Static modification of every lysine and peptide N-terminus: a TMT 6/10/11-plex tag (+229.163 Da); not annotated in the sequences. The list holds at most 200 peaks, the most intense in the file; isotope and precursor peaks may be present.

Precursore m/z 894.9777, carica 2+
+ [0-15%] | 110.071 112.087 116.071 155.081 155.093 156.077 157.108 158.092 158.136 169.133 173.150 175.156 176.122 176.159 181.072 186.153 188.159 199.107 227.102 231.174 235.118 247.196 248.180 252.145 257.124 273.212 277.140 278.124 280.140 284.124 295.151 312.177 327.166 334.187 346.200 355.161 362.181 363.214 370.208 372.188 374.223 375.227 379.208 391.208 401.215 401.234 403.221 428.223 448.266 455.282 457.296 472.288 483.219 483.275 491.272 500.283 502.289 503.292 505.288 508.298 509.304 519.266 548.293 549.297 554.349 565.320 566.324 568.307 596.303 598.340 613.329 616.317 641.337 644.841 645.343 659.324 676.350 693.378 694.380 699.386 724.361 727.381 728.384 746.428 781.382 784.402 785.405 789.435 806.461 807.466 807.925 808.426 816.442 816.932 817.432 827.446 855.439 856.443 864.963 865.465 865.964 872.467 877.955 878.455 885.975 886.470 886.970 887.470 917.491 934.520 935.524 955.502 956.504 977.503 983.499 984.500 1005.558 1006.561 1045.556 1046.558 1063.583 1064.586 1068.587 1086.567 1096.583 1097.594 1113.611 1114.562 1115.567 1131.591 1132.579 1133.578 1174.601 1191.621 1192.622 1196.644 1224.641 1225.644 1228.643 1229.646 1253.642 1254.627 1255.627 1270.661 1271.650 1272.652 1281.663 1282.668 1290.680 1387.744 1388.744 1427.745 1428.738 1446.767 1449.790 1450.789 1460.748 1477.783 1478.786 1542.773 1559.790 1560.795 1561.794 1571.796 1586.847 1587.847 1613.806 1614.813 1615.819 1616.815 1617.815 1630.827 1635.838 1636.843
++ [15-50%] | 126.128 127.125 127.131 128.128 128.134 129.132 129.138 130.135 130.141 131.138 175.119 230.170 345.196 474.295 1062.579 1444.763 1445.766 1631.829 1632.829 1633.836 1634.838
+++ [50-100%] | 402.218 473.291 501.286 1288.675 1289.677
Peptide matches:
* DGVPEGAQLQGPVHR (99%)
PTMs: only the fixed ones; Formula: C74[13C]4H126N23[15N]O24; Bond coverage: 13 of 14; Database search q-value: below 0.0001; Precursor neutral mass: 1787.941 Da
Peak assignments: imm H at 110.071; imm R-NH3 at 112.087; tag reporter at 126.128; tag reporter at 127.125; tag reporter at 127.131; tag reporter at 128.128; tag reporter at 128.134; tag reporter at 129.132; tag reporter at 129.138; tag reporter at 130.135; tag reporter at 130.141; tag reporter at 131.138; internal GP at 155.081; y1-H2O at 157.108; y1-NH3 at 158.092; y1 at 175.119; y1 isotope at 176.122; internal PE-CO at 199.107; internal PE at 227.102; cleaved tag at 230.170; cleaved tag isotope at 231.174; internal GAQ at 257.124; internal PEG at 284.124; y2-NH3 at 295.151; y2 at 312.177; internal PVH at 334.187; b1 at 345.196; b1 isotope at 346.200; internal PEGA at 355.161; internal QLQ at 370.208; a2 at 374.223; a2 isotope at 375.227; internal GPVH at 391.208; b2 at 402.218; b2 isotope at 403.221; a3 at 473.291; a3 isotope at 474.295; internal PEGAQ at 483.219; b3-H2O at 483.275; y4-NH3 at 491.272; b3 at 501.286; b3 isotope at 502.289; b3 2nd isotope at 503.292; y4 at 508.298; y4 isotope at 509.304; y5-NH3 at 548.293; y5-NH3 isotope at 549.297; y5 at 565.320; y5 isotope at 566.324; internal PEGAQL at 596.303; b4 at 598.340; y12++ at 644.841; y12++ isotope at 645.343; y6-NH3 at 676.350; y6 at 693.378; y6 isotope at 694.380; a5 at 699.386; b5 at 727.381; b5 isotope at 728.384; b6 at 784.402; b6 isotope at 785.405; y7-NH3 at 789.435; y7 at 806.461; y7 isotope at 807.466; b14++ at 807.925; b14++ isotope at 808.426; a7 at 827.446; b7 at 855.439; b7 isotope at 856.443; prec-H2O++ at 885.975; prec-NH3++ at 886.470; prec-NH3++ isotope at 886.970; prec-NH3++ 2nd isotope at 887.470; y8-NH3 at 917.491; y8 at 934.520; y8 isotope at 935.524; a8 at 955.502; a8 isotope at 956.504; b8 at 983.499; b8 isotope at 984.500; y9 at 1005.558; y9 isotope at 1006.561; y10-NH3 at 1045.556; y10-NH3 isotope at 1046.558; y10 at 1062.579; y10 isotope at 1063.583; y10 2nd isotope at 1064.586; a9 at 1068.587; b9 at 1096.583; b9 isotope at 1097.594; y11-NH3 at 1174.601; y11 at 1191.621; y11 isotope at 1192.622; a10 at 1196.644; b10 at 1224.641; b10 isotope at 1225.644; y12-H2O at 1270.661; y12-NH3 at 1271.650; y12-NH3 isotope at 1272.652; b11 at 1281.663; b11 isotope at 1282.668; y12 at 1288.675; y12 isotope at 1289.677; y12 2nd isotope at 1290.680; y13 at 1387.744; y13 isotope at 1388.744; y14-NH3 at 1427.745; y14-NH3 isotope at 1428.738; y14 at 1444.763; y14 isotope at 1445.766; y14 2nd isotope at 1446.767; a13 at 1449.790; a13 isotope at 1450.789; b13-NH3 at 1460.748; b13 at 1477.783; b13 isotope at 1478.786

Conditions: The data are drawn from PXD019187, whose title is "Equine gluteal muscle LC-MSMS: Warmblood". Taxonomy: Equus caballus. Sample conditions: strain: Warmblood; material: gluteus medius muscle; mixed groups: myofibrillar myopathy and control horses in one TMT10 set; extract: RIPA buffer protein extract, tryptic peptides. The enzyme used for digestion was trypsin. Acquisition was done on Q Exactive HF.